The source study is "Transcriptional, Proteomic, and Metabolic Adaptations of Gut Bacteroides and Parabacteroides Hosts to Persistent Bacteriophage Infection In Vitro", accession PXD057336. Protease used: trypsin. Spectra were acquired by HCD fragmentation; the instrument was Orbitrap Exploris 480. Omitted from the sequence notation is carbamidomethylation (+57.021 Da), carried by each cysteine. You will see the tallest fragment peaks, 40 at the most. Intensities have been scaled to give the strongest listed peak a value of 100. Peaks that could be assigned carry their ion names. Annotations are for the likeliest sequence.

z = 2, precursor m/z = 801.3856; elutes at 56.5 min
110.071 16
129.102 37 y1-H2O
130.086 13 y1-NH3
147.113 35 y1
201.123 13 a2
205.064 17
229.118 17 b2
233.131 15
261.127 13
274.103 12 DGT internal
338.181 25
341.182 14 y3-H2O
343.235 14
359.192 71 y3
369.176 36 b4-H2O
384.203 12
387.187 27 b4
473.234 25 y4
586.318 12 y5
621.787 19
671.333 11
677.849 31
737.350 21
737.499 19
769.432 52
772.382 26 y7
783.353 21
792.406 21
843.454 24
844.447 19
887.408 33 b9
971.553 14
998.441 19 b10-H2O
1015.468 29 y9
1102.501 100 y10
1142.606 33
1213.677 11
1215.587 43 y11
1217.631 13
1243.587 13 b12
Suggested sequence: LDGTLSQDGELNPDK
Confidence: 0.99
PTMs: none
Calculated mass: 1600.7580 Da
Precursor mass error: -0.9 ppm
Matched intensity: 58%
Bond coverage: 10 of 14
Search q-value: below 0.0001
Measured neutral mass: 1600.757 Da